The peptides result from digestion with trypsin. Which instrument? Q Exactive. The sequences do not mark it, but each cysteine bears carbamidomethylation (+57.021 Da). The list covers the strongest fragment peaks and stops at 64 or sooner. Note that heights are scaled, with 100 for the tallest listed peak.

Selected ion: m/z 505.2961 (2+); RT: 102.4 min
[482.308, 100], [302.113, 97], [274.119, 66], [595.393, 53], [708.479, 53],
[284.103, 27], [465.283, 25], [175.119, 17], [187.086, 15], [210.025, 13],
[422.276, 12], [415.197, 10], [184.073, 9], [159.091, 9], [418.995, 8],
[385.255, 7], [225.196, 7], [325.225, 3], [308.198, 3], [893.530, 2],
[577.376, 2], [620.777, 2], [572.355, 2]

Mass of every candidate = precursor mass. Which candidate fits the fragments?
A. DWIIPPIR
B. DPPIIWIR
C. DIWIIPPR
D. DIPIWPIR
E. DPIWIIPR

Select A (DWIIPPIR). Per candidate, the matched b and y ions number 7 for A, 1 for B, 4 for C, 2 for D and 2 for E.

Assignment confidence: 99%
Fragment annotation:
159.091 → immonium W
175.119 → y1
274.119 → a2
284.103 → b2-H2O
302.113 → b2
308.198 → internal IPP
385.255 → y3
415.197 → b3
465.283 → y4-NH3
482.308 → y4
595.393 → y5
708.479 → y6